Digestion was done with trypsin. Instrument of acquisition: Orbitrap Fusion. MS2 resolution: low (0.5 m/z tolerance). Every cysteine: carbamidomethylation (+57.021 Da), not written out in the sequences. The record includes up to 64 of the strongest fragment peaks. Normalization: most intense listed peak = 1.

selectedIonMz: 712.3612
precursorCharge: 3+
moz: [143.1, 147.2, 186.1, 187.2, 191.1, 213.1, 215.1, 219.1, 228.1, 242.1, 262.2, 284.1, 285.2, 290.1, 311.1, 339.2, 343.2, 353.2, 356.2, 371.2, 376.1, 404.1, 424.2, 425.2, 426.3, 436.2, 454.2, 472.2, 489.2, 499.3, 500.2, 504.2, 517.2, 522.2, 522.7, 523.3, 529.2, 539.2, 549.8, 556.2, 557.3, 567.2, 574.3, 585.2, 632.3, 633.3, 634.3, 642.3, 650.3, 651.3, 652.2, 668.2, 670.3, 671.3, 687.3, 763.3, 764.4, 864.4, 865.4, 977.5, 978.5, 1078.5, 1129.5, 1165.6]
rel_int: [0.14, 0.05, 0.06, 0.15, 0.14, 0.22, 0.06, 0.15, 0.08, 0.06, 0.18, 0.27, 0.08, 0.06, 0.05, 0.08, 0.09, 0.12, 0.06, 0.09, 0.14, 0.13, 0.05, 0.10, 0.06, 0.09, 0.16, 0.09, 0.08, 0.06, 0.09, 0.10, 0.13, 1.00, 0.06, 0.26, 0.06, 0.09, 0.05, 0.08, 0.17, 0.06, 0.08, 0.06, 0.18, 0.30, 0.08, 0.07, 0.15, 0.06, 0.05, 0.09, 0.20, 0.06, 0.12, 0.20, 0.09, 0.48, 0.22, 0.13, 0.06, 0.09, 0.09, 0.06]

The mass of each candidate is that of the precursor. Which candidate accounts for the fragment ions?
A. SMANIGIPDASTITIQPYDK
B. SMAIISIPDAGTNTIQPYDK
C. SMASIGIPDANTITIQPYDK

A: SMANIGIPDASTITIQPYDK. Match counts for b and y ions: 18 for A, 11 for B and 14 for C.

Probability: 99%
Fragment assignments:
147.2	y1
425.2	y3
213.1	y3^2
522.2	y4
650.3	y5
763.3	y6
864.4	y7
977.5	y8
1078.5	y9
1165.6	y10
219.1	b2
290.1	b3
404.1	b4
517.2	b5
687.3	b7
529.2	b11^2
504.2	y4-H2O
632.3	y5-H2O
633.3	y5-NH3
499.3	b5-H2O
500.2	b5-NH3
556.2	b6-H2O
557.3	b6-NH3
670.3	b7-NH3
191.1	a2
376.1	a4
262.2	y2 or a3
634.3	y5-NH3 isotope
651.3	y5 isotope
671.3	b7-NH3 isotope
764.4	y6 isotope
865.4	y7 isotope
978.5	y8 isotope